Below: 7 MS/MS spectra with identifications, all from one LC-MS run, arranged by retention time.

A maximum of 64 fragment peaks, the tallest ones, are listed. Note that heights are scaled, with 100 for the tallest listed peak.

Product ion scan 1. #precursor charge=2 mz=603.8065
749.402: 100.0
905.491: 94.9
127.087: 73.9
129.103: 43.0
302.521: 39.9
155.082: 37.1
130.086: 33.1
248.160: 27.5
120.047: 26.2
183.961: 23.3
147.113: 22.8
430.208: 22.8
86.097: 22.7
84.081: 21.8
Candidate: GPM(+15.99)GVAELTSTK - 90%
Matched peaks:
749.402: 100.0 [y7]
905.491: 94.9 [y9]
127.087: 73.9 [a2]
129.103: 43.0 [y1-H2O]
302.521: 39.9 [unassigned]
155.082: 37.1 [b2]
130.086: 33.1 [y1-NH3]
248.160: 27.5 [y2]
120.047: 26.2 [unassigned]
183.961: 23.3 [unassigned]
147.113: 22.8 [y1]
430.208: 22.8 [unassigned]
86.097: 22.7 [L/I immonium]
84.081: 21.8 [K-NH3 immonium]

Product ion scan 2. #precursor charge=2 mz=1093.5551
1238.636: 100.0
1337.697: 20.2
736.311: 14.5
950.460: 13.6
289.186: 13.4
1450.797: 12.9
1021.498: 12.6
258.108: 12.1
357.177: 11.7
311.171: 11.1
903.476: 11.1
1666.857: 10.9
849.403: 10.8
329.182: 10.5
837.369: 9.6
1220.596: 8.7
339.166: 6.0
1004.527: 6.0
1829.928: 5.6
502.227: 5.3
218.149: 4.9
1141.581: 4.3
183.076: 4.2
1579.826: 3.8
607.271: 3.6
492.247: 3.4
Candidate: EAGVYSEIVPHTATAEEIAAK - 99%
Matched peaks:
1238.636: 100.0 [y12]
1337.697: 20.2 [y13]
736.311: 14.5 [b7]
950.460: 13.6 [unassigned]
289.186: 13.4 [y3]
1450.797: 12.9 [y14]
1021.498: 12.6 [unassigned]
258.108: 12.1 [b3]
357.177: 11.7 [b4]
311.171: 11.1 [unassigned]
903.476: 11.1 [y9]
1666.857: 10.9 [y16]
849.403: 10.8 [b8]
329.182: 10.5 [a4]
837.369: 9.6 [unassigned]
1220.596: 8.7 [unassigned]
339.166: 6.0 [b4-H2O]
1004.527: 6.0 [y10]
1829.928: 5.6 [y17]
502.227: 5.3 [b5-H2O]
218.149: 4.9 [y2]
1141.581: 4.3 [y11]
183.076: 4.2 [b2-H2O]
1579.826: 3.8 [y15]
607.271: 3.6 [b6]
492.247: 3.4 [unassigned]

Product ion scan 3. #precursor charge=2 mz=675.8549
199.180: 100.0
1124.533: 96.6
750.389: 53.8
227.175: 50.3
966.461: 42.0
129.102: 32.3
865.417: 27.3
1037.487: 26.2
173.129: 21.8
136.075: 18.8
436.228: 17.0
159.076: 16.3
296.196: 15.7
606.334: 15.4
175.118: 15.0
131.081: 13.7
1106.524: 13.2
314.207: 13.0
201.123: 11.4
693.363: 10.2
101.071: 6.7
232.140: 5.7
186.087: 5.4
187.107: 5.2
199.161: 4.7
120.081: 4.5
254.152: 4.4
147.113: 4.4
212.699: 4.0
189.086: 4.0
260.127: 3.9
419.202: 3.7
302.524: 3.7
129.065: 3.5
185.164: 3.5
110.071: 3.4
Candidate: LLSQPSASSWFK - 90%
Matched peaks:
199.180: 100.0 [a2]
1124.533: 96.6 [y10]
750.389: 53.8 [unassigned]
227.175: 50.3 [b2]
966.461: 42.0 [unassigned]
129.102: 32.3 [y1-H2O]
865.417: 27.3 [unassigned]
1037.487: 26.2 [y9]
173.129: 21.8 [internal LS-CO]
136.075: 18.8 [unassigned]
436.228: 17.0 [unassigned]
159.076: 16.3 [internal SA]
296.196: 15.7 [b3-H2O]
606.334: 15.4 [unassigned]
175.118: 15.0 [unassigned]
131.081: 13.7 [internal SA-CO]
1106.524: 13.2 [y10-H2O]
314.207: 13.0 [b3]
201.123: 11.4 [internal LS]
693.363: 10.2 [unassigned]
101.071: 6.7 [Q immonium]
232.140: 5.7 [unassigned]
186.087: 5.4 [unassigned]
187.107: 5.2 [unassigned]
199.161: 4.7 [unassigned]
120.081: 4.5 [F immonium]
254.152: 4.4 [unassigned]
147.113: 4.4 [y1]
212.699: 4.0 [unassigned]
189.086: 4.0 [unassigned]
260.127: 3.9 [unassigned]
419.202: 3.7 [unassigned]
302.524: 3.7 [unassigned]
129.065: 3.5 [unassigned]
185.164: 3.5 [unassigned]
110.071: 3.4 [unassigned]

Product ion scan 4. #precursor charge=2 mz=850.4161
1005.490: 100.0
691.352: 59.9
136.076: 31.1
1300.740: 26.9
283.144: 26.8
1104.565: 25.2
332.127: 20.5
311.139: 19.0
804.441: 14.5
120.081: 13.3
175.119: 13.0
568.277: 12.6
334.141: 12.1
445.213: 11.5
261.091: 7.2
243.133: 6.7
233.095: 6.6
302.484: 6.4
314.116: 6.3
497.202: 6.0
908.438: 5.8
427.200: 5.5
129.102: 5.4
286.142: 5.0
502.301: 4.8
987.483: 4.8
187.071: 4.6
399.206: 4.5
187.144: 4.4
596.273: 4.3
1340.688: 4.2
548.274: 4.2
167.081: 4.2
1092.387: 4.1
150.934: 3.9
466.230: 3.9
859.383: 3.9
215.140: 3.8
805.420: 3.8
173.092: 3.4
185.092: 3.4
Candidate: YFEGVVPPAAEYTEK - 90%
Matched peaks:
1005.490: 100.0 [y9]
691.352: 59.9 [unassigned]
136.076: 31.1 [Y immonium]
1300.740: 26.9 [unassigned]
283.144: 26.8 [a2]
1104.565: 25.2 [y10]
332.127: 20.5 [unassigned]
311.139: 19.0 [b2]
804.441: 14.5 [unassigned]
120.081: 13.3 [F immonium]
175.119: 13.0 [unassigned]
568.277: 12.6 [a5]
334.141: 12.1 [internal FEG]
445.213: 11.5 [unassigned]
261.091: 7.2 [unassigned]
243.133: 6.7 [unassigned]
233.095: 6.6 [unassigned]
302.484: 6.4 [unassigned]
314.116: 6.3 [unassigned]
497.202: 6.0 [b4]
908.438: 5.8 [y8]
427.200: 5.5 [unassigned]
129.102: 5.4 [y1-H2O]
286.142: 5.0 [internal EGV]
502.301: 4.8 [unassigned]
987.483: 4.8 [y9-H2O]
187.071: 4.6 [internal EG]
399.206: 4.5 [unassigned]
187.144: 4.4 [unassigned]
596.273: 4.3 [b5]
1340.688: 4.2 [unassigned]
548.274: 4.2 [unassigned]
167.081: 4.2 [unassigned]
1092.387: 4.1 [unassigned]
150.934: 3.9 [unassigned]
466.230: 3.9 [internal PPAAE]
859.383: 3.9 [unassigned]
215.140: 3.8 [unassigned]
805.420: 3.8 [unassigned]
173.092: 3.4 [unassigned]
185.092: 3.4 [unassigned]

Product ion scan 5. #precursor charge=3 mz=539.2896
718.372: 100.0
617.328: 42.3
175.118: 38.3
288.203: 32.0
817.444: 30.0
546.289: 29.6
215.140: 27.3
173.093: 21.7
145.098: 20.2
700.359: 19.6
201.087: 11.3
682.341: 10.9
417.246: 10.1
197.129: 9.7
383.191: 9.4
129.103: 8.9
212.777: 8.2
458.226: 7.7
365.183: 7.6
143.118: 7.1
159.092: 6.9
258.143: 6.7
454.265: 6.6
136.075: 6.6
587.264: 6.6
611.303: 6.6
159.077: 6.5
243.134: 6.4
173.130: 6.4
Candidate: ELTGVEAVVTAEEIR - 99%
Matched peaks:
718.372: 100.0 [y6]
617.328: 42.3 [y5]
175.118: 38.3 [y1]
288.203: 32.0 [y2]
817.444: 30.0 [y7]
546.289: 29.6 [y4]
215.140: 27.3 [a2]
173.093: 21.7 [internal TA]
145.098: 20.2 [internal TA-CO]
700.359: 19.6 [b7]
201.087: 11.3 [internal EA]
682.341: 10.9 [b7-H2O]
417.246: 10.1 [y3]
197.129: 9.7 [unassigned]
383.191: 9.4 [b4-H2O]
129.103: 8.9 [unassigned]
212.777: 8.2 [unassigned]
458.226: 7.7 [unassigned]
365.183: 7.6 [unassigned]
143.118: 7.1 [unassigned]
159.092: 6.9 [unassigned]
258.143: 6.7 [internal TGV]
454.265: 6.6 [unassigned]
136.075: 6.6 [unassigned]
587.264: 6.6 [unassigned]
611.303: 6.6 [b6-H2O]
159.077: 6.5 [internal TG]
243.134: 6.4 [b2]
173.130: 6.4 [unassigned]

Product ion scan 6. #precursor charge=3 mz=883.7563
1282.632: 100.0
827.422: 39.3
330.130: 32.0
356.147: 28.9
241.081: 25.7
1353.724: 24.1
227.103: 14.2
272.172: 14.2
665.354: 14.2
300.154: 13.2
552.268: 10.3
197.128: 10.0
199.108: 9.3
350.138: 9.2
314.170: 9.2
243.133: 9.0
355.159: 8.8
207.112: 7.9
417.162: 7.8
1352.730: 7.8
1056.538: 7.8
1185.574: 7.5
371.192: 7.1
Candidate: (+42.01)-TDASGTQPEEPVIPEQTPSLEEPR - 90%
Matched peaks:
1282.632: 100.0 [y11]
827.422: 39.3 [y7]
330.130: 32.0 [b3]
356.147: 28.9 [internal PEE]
241.081: 25.7 [b2-H2O]
1353.724: 24.1 [unassigned]
227.103: 14.2 [internal PE]
272.172: 14.2 [y2]
665.354: 14.2 [internal PEEPVI]
300.154: 13.2 [unassigned]
552.268: 10.3 [internal PEEPV]
197.128: 10.0 [internal PV]
199.108: 9.3 [internal TP]
350.138: 9.2 [unassigned]
314.170: 9.2 [unassigned]
243.133: 9.0 [internal LE]
355.159: 8.8 [internal QPE]
207.112: 7.9 [unassigned]
417.162: 7.8 [b4]
1352.730: 7.8 [unassigned]
1056.538: 7.8 [y9]
1185.574: 7.5 [y10]
371.192: 7.1 [unassigned]

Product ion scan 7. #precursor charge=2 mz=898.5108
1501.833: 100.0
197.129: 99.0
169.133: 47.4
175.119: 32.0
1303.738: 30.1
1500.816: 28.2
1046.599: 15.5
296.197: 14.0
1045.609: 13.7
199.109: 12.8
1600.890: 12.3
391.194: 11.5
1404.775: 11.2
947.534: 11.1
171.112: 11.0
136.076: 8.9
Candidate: VPVPTGSIVDLTLITDR - 90%
Matched peaks:
1501.833: 100.0 [unassigned]
197.129: 99.0 [b2]
169.133: 47.4 [a2]
175.119: 32.0 [y1]
1303.738: 30.1 [unassigned]
1500.816: 28.2 [y14]
1046.599: 15.5 [unassigned]
296.197: 14.0 [b3]
1045.609: 13.7 [unassigned]
199.109: 12.8 [internal PT]
1600.890: 12.3 [unassigned]
391.194: 11.5 [y3]
1404.775: 11.2 [unassigned]
947.534: 11.1 [unassigned]
171.112: 11.0 [internal PT-CO]
136.076: 8.9 [unassigned]

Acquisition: Sample origin: Microbacterium sp. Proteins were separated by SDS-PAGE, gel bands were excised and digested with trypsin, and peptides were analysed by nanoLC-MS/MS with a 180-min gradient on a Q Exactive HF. Protein cleavage by trypsin. The instrument was Q Exactive HF.